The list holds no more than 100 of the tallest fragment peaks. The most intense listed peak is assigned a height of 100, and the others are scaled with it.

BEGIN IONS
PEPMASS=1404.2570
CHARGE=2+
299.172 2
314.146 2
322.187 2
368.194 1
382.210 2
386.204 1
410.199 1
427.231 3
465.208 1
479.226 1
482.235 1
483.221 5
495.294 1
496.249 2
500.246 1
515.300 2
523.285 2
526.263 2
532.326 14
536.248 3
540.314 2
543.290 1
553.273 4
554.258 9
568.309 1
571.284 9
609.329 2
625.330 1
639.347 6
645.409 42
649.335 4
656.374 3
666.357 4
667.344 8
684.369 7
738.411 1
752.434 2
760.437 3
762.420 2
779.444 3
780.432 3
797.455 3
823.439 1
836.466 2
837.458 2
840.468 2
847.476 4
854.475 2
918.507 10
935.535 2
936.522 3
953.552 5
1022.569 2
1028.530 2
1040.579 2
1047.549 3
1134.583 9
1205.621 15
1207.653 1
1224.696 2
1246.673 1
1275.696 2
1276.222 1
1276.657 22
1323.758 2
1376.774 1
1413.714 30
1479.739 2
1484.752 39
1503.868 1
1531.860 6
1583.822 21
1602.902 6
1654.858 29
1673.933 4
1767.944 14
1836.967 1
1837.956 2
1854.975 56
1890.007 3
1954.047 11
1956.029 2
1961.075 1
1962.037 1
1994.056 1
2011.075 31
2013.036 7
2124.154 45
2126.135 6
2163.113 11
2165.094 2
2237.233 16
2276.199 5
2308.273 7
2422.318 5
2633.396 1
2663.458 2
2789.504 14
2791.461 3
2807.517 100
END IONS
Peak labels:
322.187 → y2
532.326 → y4
645.409 → y5
760.437 → y6
847.476 → y7
918.507 → y8
1047.549 → y9
1134.583 → y10
1205.621 → y11
1276.657 → y12
1413.714 → y13
1484.752 → y14
1583.822 → y15
1654.858 → y16
1767.944 → y17
1854.975 → y18
1954.047 → y19
2011.075 → y20
2124.154 → y21
2237.233 → y22
2308.273 → y23
2422.318 → y24
1275.696 → y26(2+)
2663.458 → y27
386.204 → b5
500.246 → b6
571.284 → b7
684.369 → b8
797.455 → b9
854.475 → b10
953.552 → b11
1040.579 → b12
1224.696 → b14
1323.758 → b15
1531.860 → b17
1602.902 → b18
1673.933 → b19
1890.007 → b21
2163.113 → b24
2276.199 → b25
2633.396 → b28
515.300 → y4-17
1836.967 → y18-18
1837.956 → y18-17
1994.056 → y20-17
368.194 → b5-18
482.235 → b6-18
483.221 → b6-17
553.273 → b7-18
554.258 → b7-17
666.357 → b8-18
667.344 → b8-17
779.444 → b9-18
780.432 → b9-17
836.466 → b10-18
935.535 → b11-18
936.522 → b11-17
1022.569 → b12-18
543.290 → a7
656.374 → a8
1503.868 → a17
2807.517 → precursor
299.172 → internal NAI
314.146 → internal GANA
What it could be: {"GSLGANAILGVSLAVAHAASEASDLPLFR": "99%"}
Calculated mass: 2806.4977 Da; Mass error: +0.6 ppm; Share of listed intensity explained: 88%; Cleavages seen: 25 of 28; Taxon: Streptomyces rimosus; Neutral mass: 2806.499 Da; Residues the ladder does not order: G1-S2, G4-A5, P26-L27

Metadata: The analysed material came from Streptomyces rimosus subsp. rimosus. Sample conditions: material: cells. Enzyme: trypsin. Instrument = Q Exactive HF. Charge deconvolution was applied to those fragments whose charge was readable.